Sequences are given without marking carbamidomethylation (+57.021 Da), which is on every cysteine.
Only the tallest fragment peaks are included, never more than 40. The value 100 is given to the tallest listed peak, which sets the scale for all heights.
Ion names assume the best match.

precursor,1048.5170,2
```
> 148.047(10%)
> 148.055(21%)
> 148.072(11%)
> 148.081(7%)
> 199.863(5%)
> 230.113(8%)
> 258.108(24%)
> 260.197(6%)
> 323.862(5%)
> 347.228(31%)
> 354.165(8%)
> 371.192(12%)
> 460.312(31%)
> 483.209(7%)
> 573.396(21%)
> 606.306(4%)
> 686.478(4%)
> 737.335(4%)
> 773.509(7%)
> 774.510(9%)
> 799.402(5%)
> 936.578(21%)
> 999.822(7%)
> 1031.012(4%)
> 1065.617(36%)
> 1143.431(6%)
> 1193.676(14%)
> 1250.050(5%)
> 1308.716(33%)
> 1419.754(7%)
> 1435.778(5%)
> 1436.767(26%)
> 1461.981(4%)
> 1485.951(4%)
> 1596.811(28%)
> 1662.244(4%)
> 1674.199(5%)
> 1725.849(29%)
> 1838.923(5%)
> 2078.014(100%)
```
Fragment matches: y2 (260.197), y3 (347.228), y4 (460.312), y5 (573.396), y6 (686.478), y7 (773.509), y8 (936.578), y9 (1065.617), y10 (1193.676), y11 (1308.716), y12 (1436.767), y13 (1596.811), y14 (1725.849), y15 (1838.923), b2 (258.108), b3 (371.192), y12-NH3 (1419.754), b3-NH3 (354.165), b4-NH3 (483.209), b9-NH3 (1143.431), a2 (230.113)
Putative peptide: QEIECQN[Deamidated]QEYSLLLSIK
Match probability: 95%
Not ruled out: nothing close
Mods: deamidation on N7 | Formula: C90H146N22O33S | Calculated mass: 2095.0143 Da | Precursor mass error: +2.4 ppm | Explained intensity: 63% | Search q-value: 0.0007 | Organism: Homo sapiens | Order taken from the database: Q1-E2, I16-K17

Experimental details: The sample material stems from Mus musculus. Conditions of this sample: material: CD4+ effector T cells; extract: Strep-Tactin affinity purification of PD-1 complexes. Enzymatic digestion was performed using trypsin. Spectra from Orbitrap Fusion Lumos. Multiply charged fragments may be listed at their singly charged m/z, since the data were charge-deconvoluted.